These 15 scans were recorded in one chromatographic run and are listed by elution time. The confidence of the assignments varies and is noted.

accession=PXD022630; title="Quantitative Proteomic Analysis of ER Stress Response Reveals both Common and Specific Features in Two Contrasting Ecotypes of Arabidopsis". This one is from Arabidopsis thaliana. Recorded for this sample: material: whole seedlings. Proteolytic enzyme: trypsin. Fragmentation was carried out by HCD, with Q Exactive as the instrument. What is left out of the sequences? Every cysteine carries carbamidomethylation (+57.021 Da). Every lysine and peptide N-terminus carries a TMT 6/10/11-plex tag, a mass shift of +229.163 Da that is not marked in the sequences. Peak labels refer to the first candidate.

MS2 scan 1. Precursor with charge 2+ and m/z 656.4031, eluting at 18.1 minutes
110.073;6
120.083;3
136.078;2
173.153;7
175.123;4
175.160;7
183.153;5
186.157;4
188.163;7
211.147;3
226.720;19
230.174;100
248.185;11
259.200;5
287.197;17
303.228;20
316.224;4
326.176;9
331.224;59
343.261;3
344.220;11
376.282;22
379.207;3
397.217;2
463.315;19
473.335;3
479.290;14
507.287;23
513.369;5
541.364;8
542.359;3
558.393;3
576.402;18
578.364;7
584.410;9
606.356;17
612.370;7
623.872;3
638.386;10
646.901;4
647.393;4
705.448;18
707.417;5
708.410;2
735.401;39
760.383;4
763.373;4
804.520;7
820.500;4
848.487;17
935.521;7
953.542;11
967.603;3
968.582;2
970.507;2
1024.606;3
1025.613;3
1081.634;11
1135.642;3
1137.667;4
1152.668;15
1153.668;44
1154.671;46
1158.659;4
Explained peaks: 376.282: y1, 463.315: y2, 576.402: y3, 705.448: y4, 804.520: y5, 1024.606: y7, 287.197: b1, 344.220: b2, 507.287: b3, 606.356: b4, 735.401: b5, 848.487: b6, 935.521: b7, 558.393: y3-H2O, 259.200: a1, 316.224: a2, 479.290: a3, 578.364: a4, 820.500: a6, 646.901: p-H2O(2+), 647.393: p-NH3(2+), 136.078: Y immonium, 230.174: intact tag, 1025.613: y7 M+1
What it could be:
#1 GGYVELSK isolated at M+1 0.99
Theoretical neutral mass: 1309.7647 Da; Intensity explained: 49%; Observed mass: 1310.792 Da (M+1 peak)

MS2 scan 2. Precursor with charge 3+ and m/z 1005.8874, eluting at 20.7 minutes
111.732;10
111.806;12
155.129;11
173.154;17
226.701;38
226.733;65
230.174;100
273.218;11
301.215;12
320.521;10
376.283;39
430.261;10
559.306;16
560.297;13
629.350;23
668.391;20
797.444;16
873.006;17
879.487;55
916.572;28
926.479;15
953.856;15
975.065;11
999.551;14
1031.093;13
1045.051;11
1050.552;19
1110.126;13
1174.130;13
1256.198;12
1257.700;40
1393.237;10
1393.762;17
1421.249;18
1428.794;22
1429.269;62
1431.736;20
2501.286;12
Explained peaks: 376.283: y1, 668.391: y3, 797.444: y4, 926.479: y5, 879.487: y10(2+), 301.215: b1, 430.261: b2, 559.306: b3, 916.572: b4, 1257.700: b7, 629.350: b7(2+), 1174.130: b14(2+), 273.218: a1, 999.551: p-H2O(3+), 230.174: intact tag
What it could be:
#1 AEEKPEDKEMTLEEYEK isolated at M+1 0.99
Theoretical neutral mass: 3013.5977 Da; Intensity explained: 48%; Observed mass: 3014.640 Da (M+1 peak)

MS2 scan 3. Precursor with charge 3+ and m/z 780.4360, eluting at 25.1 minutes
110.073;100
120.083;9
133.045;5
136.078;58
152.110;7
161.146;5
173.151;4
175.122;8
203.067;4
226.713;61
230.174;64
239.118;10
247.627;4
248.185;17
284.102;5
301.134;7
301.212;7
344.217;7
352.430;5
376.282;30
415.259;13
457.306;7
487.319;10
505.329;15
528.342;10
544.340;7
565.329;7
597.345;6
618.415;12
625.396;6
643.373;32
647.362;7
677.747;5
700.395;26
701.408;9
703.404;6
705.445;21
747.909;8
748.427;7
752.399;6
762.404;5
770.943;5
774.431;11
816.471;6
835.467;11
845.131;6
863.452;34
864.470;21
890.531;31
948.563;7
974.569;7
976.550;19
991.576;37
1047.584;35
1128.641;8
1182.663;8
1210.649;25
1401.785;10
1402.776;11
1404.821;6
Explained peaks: 376.282: y1, 505.329: y2, 618.415: y3, 705.445: y4, 890.531: y6, 991.576: y7, 1128.641: y8, 301.212: b1, 415.259: b2, 528.342: b3, 643.373: b4, 700.395: b5, 863.452: b6, 976.550: b7, 1047.584: b8, 1210.649: b9, 487.319: y2-H2O, 344.217: y4-H2O(2+), 816.471: y5-NH3, 835.467: a6, 948.563: a7, 1182.663: a9, 774.431: p-NH3(3+), 239.118: internal HT, 301.134: internal YH, 110.073: H immonium, 136.078: Y immonium, 230.174: intact tag, 701.408: b5 M+1
What it could be:
#1 ANLN[Deamidated]GYLAYHTGQSLEK isolated at M+1 0.90
Theoretical neutral mass: 2337.2371 Da; Intensity explained: 70%; Observed mass: 2338.286 Da (M+1 peak)

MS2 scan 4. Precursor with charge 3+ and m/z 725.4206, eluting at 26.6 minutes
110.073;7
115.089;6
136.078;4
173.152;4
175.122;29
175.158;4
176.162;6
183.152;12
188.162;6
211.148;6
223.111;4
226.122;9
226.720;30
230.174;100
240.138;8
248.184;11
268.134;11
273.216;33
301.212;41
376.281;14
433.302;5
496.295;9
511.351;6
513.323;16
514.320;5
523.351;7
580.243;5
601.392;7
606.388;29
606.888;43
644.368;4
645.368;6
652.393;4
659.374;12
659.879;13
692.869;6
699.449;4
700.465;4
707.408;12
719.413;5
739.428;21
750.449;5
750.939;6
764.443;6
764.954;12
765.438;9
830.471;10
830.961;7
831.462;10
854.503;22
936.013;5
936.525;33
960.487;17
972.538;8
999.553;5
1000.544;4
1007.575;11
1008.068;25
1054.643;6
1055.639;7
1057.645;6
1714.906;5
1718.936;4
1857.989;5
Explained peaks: 175.122: y1, 513.323: y4, 644.368: y5, 854.503: y7, 606.388: y8(2+), 707.408: y10(2+), 830.961: y12(2+), 936.013: y14(2+), 301.212: b1, 511.351: b3, 960.487: b7, 659.374: b8(2+), 764.443: b10(2+), 496.295: y4-NH3, 273.216: a1, 699.449: internal KPLM, 230.174: intact tag, 514.320: y4 M+1, 606.888: y8(2+) M+1, 645.368: y5 M+1, 659.879: b8(2+) M+1, 764.954: b10(2+) M+1, 831.462: y12(2+) M+1, 936.525: y14(2+) M+1
What it could be:
#1 APISCSDKPLMPQIR isolated at M+3 0.99
Theoretical neutral mass: 2170.2008 Da; Intensity explained: 60%; Species: Arabidopsis thaliana; Observed mass: 2173.240 Da (M+3 peak)

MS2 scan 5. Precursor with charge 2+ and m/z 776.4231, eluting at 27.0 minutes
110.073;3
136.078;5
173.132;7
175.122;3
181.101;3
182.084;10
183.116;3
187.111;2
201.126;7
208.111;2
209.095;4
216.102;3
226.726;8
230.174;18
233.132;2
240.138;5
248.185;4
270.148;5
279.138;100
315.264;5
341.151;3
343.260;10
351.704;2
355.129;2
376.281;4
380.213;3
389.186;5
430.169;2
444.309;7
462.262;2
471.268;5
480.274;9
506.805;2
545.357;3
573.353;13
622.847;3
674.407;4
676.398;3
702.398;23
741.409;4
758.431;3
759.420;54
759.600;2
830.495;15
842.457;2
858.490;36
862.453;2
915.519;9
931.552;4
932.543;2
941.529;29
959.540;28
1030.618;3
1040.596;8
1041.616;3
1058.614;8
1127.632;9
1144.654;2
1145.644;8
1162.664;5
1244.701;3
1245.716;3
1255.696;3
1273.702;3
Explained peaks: 182.084: y1, 279.138: y2, 343.260: b1, 444.309: b2, 573.353: b3, 702.398: b4, 759.420: b5, 858.490: b6, 959.540: b7, 1058.614: b8, 1145.644: b9, 1273.702: b10, 389.186: y3-H2O, 741.409: b5-H2O, 941.529: b7-H2O, 1040.596: b8-H2O, 1127.632: b9-H2O, 1255.696: b10-H2O, 315.264: a1, 545.357: a3, 674.407: a4, 830.495: a6, 931.552: a7, 1030.618: a8, 1245.716: a10, 173.132: internal VT-CO, 183.116: internal VT-H2O, 187.111: internal VS, 201.126: internal VT, 216.102: internal SQ, 136.078: Y immonium, 230.174: intact tag, 932.543: a7 M+1, 1041.616: b8-H2O M+1
What it could be:
#1 ITEEGVTVSQPY 0.99
Theoretical neutral mass: 1550.8031 Da; Error: +18.4 ppm; Intensity explained: 81%; Observed mass: 1550.832 Da; Peptide ends: one end was not made by the enzyme

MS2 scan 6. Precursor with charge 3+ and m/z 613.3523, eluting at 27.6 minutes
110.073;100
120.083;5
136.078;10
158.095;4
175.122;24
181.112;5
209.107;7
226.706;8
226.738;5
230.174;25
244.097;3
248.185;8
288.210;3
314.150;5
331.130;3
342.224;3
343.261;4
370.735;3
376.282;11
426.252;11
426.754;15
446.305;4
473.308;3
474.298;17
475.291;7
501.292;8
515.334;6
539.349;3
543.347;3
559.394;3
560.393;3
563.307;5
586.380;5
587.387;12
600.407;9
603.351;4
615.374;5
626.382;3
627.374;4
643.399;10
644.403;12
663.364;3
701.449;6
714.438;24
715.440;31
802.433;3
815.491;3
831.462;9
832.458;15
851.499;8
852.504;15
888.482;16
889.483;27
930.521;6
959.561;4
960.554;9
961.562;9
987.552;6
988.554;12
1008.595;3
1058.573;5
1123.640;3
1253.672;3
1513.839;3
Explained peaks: 175.122: y1, 288.210: y2, 515.334: y4, 643.399: y5, 714.438: y6, 851.499: y7, 426.252: y7(2+), 474.298: b2, 587.387: b3, 831.462: b5, 888.482: b6, 987.552: b7, 832.458: b13(2+), 158.095: y1-NH3, 446.305: a2, 559.394: a3, 959.561: a7, 181.112: internal HA-CO, 209.107: internal HA, 314.150: internal AQN, 110.073: H immonium, 120.083: F immonium, 230.174: intact tag
What it could be:
#1 PFIEDGVHAQNLIR 0.99
Theoretical neutral mass: 1837.0049 Da; Error: +16.4 ppm; Intensity explained: 53%; Species: Arabidopsis thaliana; Observed mass: 1837.035 Da

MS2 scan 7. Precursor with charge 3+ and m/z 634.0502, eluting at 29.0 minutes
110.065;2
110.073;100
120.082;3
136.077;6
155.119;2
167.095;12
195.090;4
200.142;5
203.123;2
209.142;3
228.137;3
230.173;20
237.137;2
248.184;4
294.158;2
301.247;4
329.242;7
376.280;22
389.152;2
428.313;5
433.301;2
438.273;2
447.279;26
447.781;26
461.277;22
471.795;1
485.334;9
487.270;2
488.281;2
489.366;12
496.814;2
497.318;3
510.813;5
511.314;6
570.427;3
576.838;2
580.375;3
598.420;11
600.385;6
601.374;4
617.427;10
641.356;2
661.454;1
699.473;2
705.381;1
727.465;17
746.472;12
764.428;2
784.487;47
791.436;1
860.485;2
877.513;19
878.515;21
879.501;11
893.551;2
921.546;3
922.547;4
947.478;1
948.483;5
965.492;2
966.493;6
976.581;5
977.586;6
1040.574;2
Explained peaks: 376.280: y1, 489.366: y2, 617.427: y3, 746.472: y4, 877.513: y5, 976.581: y6, 329.242: b1, 428.313: b2, 485.334: b3, 598.420: b4, 727.465: b5, 784.487: b6, 921.546: b7, 461.277: b7(2+), 510.813: b8(2+), 860.485: y5-NH3, 641.356: y9-H2O(2+), 301.247: a1, 570.427: a4, 699.473: a5, 893.551: a7, 167.095: internal GH-CO, 195.090: internal GH, 209.142: internal HV-CO, 237.137: internal HV, 294.158: internal GHV, 389.152: internal MEQ, 110.073: H immonium, 230.173: intact tag, 511.314: b8(2+) M+1, 878.515: y5 M+1, 922.547: b7 M+1, 977.586: y6 M+1
What it could be:
#1 VVGLEGHVMEQLK isolated at M+3 0.99
Theoretical neutral mass: 1896.0908 Da; Intensity explained: 74%; Observed mass: 1899.129 Da (M+3 peak)

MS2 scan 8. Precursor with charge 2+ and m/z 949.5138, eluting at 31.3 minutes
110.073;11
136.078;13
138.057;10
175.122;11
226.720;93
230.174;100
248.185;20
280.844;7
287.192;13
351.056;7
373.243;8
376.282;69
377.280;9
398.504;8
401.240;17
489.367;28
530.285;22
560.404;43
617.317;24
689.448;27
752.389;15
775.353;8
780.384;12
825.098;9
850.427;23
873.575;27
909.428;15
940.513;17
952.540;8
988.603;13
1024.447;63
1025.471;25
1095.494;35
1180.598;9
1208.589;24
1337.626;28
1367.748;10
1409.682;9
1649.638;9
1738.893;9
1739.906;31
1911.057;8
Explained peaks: 376.282: y1, 489.367: y2, 560.404: y3, 689.448: y4, 873.575: y6, 988.603: y7, 1367.748: y10, 287.192: b1, 401.240: b2, 530.285: b3, 617.317: b4, 780.384: b5, 909.428: b6, 1095.494: b8, 1208.589: b9, 1337.626: b10, 373.243: a2, 752.389: a5, 1180.598: a9, 136.078: Y immonium, 230.174: intact tag, 377.280: y1 M+1
What it could be:
#1 GNESYEDAIEALK isolated at M+1 0.99
Theoretical neutral mass: 1895.9882 Da; Intensity explained: 59%; Observed mass: 1897.013 Da (M+1 peak)

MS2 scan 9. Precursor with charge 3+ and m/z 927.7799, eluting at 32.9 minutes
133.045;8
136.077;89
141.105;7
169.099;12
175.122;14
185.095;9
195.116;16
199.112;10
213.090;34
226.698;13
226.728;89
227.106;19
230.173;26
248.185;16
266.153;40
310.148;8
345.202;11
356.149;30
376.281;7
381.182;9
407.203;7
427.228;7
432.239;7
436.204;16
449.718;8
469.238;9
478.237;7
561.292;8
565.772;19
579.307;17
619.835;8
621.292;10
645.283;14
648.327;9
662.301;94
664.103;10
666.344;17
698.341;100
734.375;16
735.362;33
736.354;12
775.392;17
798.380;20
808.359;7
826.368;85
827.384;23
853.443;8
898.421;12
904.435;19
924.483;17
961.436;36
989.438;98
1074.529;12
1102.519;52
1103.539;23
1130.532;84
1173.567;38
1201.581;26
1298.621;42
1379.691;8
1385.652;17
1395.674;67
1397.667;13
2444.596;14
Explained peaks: 175.122: y1, 436.204: y3, 662.301: y5, 775.392: y6, 904.435: y7, 1130.532: y9, 565.772: y9(2+), 1201.581: y10, 1298.621: y11, 1395.674: y12, 698.341: y12(2+), 345.202: b1, 432.239: b2, 579.307: b3, 666.344: b4, 826.368: b5, 989.438: b6, 1102.519: b7, 1173.567: b8, 1385.652: b10, 645.283: y5-NH3, 561.292: b3-H2O, 648.327: b4-H2O, 808.359: b5-H2O, 798.380: a5, 961.436: a6, 1074.529: a7, 141.105: internal AP-CO, 169.099: internal AP, 185.095: internal PD-CO, 195.116: internal PP, 199.112: internal PE-CO, 213.090: internal PD, 227.106: internal PE, 266.153: internal PPA, 310.148: internal PDP, 356.149: internal PEE, 381.182: internal APDP, 407.203: internal PDPP, 469.238: internal PEEI, 478.237: internal PDPPA, 621.292: internal PPAPEE, 133.045: C(cam) immonium, 136.077: Y immonium, 230.173: intact tag, 827.384: b5 M+1, 1103.539: b7 M+1
What it could be:
#1 DSFSCYIAPDPPAPEEIPETCR isolated at M+1 0.99
Theoretical neutral mass: 2779.2672 Da; Intensity explained: 82%; Observed mass: 2780.318 Da (M+1 peak)

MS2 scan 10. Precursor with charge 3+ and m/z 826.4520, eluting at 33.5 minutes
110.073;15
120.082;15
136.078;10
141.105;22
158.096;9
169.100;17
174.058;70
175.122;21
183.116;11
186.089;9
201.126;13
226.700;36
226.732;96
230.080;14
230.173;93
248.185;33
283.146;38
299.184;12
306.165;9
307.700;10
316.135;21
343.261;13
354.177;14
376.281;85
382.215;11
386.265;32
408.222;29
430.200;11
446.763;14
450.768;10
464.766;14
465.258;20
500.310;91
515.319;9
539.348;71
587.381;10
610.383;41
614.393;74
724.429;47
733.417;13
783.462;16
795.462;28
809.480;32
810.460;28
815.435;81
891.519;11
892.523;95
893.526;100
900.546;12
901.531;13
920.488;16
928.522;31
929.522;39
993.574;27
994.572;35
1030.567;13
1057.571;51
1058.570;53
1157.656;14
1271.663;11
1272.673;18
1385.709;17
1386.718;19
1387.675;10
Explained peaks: 376.281: y1, 539.348: y2, 610.383: y3, 724.429: y4, 795.462: y5, 892.523: y6, 446.763: y6(2+), 993.574: y7, 386.265: b2, 500.310: b3, 815.435: b5, 928.522: b6, 1057.571: b7, 1271.663: b9, 1385.709: b11, 230.080: internal DGG, 283.146: internal PAN, 354.177: internal PANA, 136.078: Y immonium, 230.173: intact tag, 893.526: y6 M+1, 1058.570: b7 M+1, 1386.718: b11 M+1
What it could be:
#1 GVNPW[Dioxidation]IEVDGGVTPANAYK 0.90
Theoretical neutral mass: 2476.3004 Da; Error: +13.6 ppm; Intensity explained: 55%; Observed mass: 2476.334 Da

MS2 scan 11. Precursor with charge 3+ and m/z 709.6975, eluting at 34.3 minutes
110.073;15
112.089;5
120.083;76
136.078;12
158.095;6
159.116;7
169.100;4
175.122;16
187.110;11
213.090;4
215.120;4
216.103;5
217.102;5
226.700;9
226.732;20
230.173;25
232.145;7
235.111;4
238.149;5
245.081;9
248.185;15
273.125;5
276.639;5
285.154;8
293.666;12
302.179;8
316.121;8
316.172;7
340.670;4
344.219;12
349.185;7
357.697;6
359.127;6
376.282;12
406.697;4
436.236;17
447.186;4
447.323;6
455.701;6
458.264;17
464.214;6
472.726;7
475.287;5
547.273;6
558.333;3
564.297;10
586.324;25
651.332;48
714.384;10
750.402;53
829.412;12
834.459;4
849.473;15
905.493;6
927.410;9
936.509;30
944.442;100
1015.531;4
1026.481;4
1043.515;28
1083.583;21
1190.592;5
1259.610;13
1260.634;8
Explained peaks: 175.122: y1, 232.145: y2, 436.236: y4, 564.297: y5, 651.332: y6, 750.402: y7, 849.473: y8, 936.509: y9, 1083.583: y10, 344.219: b1, 458.264: b2, 586.324: b3, 714.384: b4, 829.412: b5, 944.442: b6, 1043.515: b7, 1190.592: b8, 158.095: y1-NH3, 215.120: y2-NH3, 547.273: y5-NH3, 927.410: b6-NH3, 1026.481: b7-NH3, 1259.610: b9-H2O, 558.333: a3, 1015.531: a7, 159.116: internal SV-CO, 169.100: internal SV-H2O, 187.110: internal SV, 216.103: internal SQ, 217.102: internal FS-H2O, 235.111: internal FS, 273.125: internal SQG, 359.127: internal QDD, 112.089: R-NH3 immonium, 120.083: F immonium, 230.173: intact tag, 1260.634: b9-H2O M+1
What it could be:
#1 NNQQDDVFSVVSQGFGR isolated at M+1 0.99
Theoretical neutral mass: 2125.0391 Da; Intensity explained: 75%; Observed mass: 2126.071 Da (M+1 peak)

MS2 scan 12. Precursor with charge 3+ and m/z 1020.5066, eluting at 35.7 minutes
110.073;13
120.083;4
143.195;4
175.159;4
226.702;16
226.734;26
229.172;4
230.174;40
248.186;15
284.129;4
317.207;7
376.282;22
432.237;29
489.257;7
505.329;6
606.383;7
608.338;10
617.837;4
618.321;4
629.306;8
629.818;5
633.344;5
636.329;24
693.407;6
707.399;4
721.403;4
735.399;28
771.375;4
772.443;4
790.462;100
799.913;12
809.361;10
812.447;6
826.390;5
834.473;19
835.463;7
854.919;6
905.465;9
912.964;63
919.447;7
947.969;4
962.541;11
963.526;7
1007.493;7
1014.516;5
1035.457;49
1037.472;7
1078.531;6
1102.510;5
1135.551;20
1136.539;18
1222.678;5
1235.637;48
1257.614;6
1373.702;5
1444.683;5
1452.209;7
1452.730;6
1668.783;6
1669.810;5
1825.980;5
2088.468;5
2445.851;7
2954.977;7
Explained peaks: 376.282: y1, 505.329: y2, 606.383: y3, 693.407: y4, 790.462: y5, 1222.678: y9, 1373.702: y10, 799.913: y13(2+), 912.964: y15(2+), 317.207: b1, 432.237: b2, 489.257: b3, 636.329: b4, 735.399: b5, 834.473: b6, 962.541: b7, 1235.637: b10, 772.443: y5-H2O, 618.321: b4-H2O, 1669.810: b15-NH3, 608.338: a4, 707.399: a5, 1014.516: p-H2O(3+), 284.129: internal PEG, 120.083: F immonium, 230.174: intact tag, 835.463: b6 M+1
What it could be:
#1 SDGFVVQTGDPEGPAEGFIDPSTEK plus a sodium ion in place of a proton (+21.982 Da), site not determined 0.90
Observed mass: 3058.498 Da

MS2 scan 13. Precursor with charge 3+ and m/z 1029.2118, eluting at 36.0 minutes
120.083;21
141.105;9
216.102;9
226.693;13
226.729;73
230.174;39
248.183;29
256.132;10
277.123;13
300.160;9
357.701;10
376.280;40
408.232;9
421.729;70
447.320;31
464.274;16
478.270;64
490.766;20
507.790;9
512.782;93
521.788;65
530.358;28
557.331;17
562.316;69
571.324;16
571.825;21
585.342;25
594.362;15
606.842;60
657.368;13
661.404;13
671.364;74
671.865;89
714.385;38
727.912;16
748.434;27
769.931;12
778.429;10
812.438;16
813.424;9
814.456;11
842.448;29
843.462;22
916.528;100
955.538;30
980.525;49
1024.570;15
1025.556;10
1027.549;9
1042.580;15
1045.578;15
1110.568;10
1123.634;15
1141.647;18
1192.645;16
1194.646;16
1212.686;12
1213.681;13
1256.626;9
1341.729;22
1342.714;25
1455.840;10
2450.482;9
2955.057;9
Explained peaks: 376.280: y1, 447.320: y2, 594.362: y3, 812.438: y5, 980.525: y7, 490.766: y7(2+), 1256.626: y9, 585.342: b3, 714.385: b4, 357.701: b4(2+), 842.448: b5, 421.729: b5(2+), 955.538: b6, 478.270: b6(2+), 1042.580: b7, 521.788: b7(2+), 1141.647: b8, 571.324: b8(2+), 1212.686: b9, 606.842: b9(2+), 1341.729: b10, 671.364: b10(2+), 727.912: b11(2+), 778.429: b12(2+), 530.358: y3-CH4SO, 661.404: y4-CH4SO, 748.434: y5-CH4SO, 916.528: y7-CH4SO, 1045.578: y8-CH4SO, 1192.645: y9-CH4SO, 1024.570: b7-H2O, 1025.556: b7-NH3, 512.782: b7-H2O(2+), 1123.634: b8-H2O, 562.316: b8-H2O(2+), 1194.646: b9-H2O, 769.931: b12-NH3(2+), 814.456: a5, 216.102: internal TN, 256.132: internal PAS, 277.123: internal FE, 300.160: internal VAE, 120.083: F immonium, 230.174: intact tag, 571.825: b8(2+) M+1, 671.865: b10(2+) M+1, 843.462: b5 M+1, 1213.681: b9 M+1, 1342.714: b10 M+1
What it could be:
#1 AFHEQLSVAEITNSAFEPASMM[Oxidation]AK isolated at M+2 0.90
Theoretical neutral mass: 3082.5509 Da; Intensity explained: 86%; Observed mass: 3084.614 Da (M+2 peak)

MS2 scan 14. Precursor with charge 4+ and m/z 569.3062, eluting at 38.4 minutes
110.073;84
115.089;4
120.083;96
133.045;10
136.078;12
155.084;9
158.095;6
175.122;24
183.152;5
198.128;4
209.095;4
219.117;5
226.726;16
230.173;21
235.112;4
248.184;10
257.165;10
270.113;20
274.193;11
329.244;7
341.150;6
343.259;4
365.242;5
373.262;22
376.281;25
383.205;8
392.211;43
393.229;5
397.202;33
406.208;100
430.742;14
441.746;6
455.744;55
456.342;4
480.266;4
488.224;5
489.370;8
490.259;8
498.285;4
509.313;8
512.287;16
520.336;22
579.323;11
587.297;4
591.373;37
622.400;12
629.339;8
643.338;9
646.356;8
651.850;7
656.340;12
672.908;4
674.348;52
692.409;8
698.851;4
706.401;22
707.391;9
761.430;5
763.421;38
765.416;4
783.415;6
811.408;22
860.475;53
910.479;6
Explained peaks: 175.122: y1, 274.193: y2, 373.262: y3, 520.336: y4, 591.373: y5, 706.401: y6, 763.421: y7, 860.475: y8, 430.742: y8(2+), 329.244: b1, 158.095: y1-NH3, 257.165: y2-NH3, 155.084: internal PG, 219.117: internal AF, 270.113: internal PGD, 341.150: internal PGDA, 488.224: internal DFQP, 587.297: internal PGDAFV, 110.073: H immonium, 120.083: F immonium, 133.045: C(cam) immonium, 230.173: intact tag
What it could be:
#1 VCPSHVLDFQPGDAFVVR isolated at M+2 0.65
#2 VCPSHVLDFQ[Deamidated]PGDAFVVR isolated at M+1 0.30
Observed mass: 2273.196 Da (M+2 peak)

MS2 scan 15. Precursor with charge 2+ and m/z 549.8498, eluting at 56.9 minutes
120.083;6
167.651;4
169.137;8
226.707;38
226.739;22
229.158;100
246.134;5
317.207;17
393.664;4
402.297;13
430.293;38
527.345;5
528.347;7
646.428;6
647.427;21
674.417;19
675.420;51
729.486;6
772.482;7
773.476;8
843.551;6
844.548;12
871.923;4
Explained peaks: 229.158: y2, 317.207: b1, 430.293: b2, 527.345: b3, 674.417: b4, 402.297: a2, 646.428: a4, 120.083: F immonium
What it could be:
#1 SLPFPVPL 0.99
Theoretical neutral mass: 1097.6688 Da; Error: +14.8 ppm; Intensity explained: 50%; Observed mass: 1097.685 Da; Peptide ends: one end was not made by the enzyme